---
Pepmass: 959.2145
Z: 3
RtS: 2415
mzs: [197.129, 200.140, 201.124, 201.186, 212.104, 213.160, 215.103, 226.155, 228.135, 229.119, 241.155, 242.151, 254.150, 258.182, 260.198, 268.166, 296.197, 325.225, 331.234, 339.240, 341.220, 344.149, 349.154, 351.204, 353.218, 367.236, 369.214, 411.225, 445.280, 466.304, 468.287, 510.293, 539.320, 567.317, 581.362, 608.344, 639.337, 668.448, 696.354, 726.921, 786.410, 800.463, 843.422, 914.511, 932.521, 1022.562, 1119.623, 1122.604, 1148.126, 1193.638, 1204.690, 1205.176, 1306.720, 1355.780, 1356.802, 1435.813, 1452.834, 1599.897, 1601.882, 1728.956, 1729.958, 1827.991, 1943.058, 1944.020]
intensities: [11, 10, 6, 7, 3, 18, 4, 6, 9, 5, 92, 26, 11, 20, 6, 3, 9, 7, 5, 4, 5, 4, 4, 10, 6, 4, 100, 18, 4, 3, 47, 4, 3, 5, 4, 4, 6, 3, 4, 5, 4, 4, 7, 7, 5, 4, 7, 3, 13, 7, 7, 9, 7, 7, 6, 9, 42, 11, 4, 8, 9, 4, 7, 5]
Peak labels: y2 260.20, y3 331.23, y4 445.28, y5 608.34, y8 932.52, y12 1355.78, y13 1452.83, y13^2 726.92, y14 1599.90, y14^2 800.46, y15 1728.96, y16 1827.99, y16^2 914.51, y17 1943.06, y20^2 1119.62, y21^2 1148.13, y22^2 1204.69, b2 241.16, b3 369.21, b4 468.29, b5 581.36, y13-NH3 1435.81, b3-H2O 351.20, a2 213.16, a3 341.22, internal PV 197.13, internal QV-CO 200.14, internal VE-CO 201.12, internal PN 212.10, internal VD 215.10, internal QV 228.14, internal VE 229.12, internal IQ 242.15, internal GPV 254.15, internal IGP 268.17, internal PVV 296.20, internal DVE 344.15, internal YNA 349.15, internal GPVV 353.22, internal VIGP 367.24, internal PVVD 411.23, internal PVVDV 510.29, internal PVVDVE 639.34, y15 iso1 1729.96
Best match: [Formyl]-VIQVIGPVVDVEFPPGRLPNIYNALK
Estimated confidence: 85%
Alternatives: none
Molecular formula: C135H215N33O36
Calculated mass: 2874.6008 Da
Precursor error: +7.3 ppm
Explained intensity: 83%
Cleavages seen: 16 of 25
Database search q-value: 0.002
From protein: ATP synthase subunit beta (atpD, A0A0K2G7Z8)
Protein positions: 6-31
Taxon: Nitrospira moscoviensis

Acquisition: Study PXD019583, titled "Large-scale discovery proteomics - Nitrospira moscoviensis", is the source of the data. The sample was taken from Nitrospira moscoviensis. Sample conditions: strain: M-1; genome: NZ_CP011801.1; material: cells; medium: NOB mineral salts medium with nitrite; setting: membrane bioreactor, steady state; extract: membrane protein fraction (DDM solubilised). The digest was prepared with trypsin. Data were collected on Q Exactive.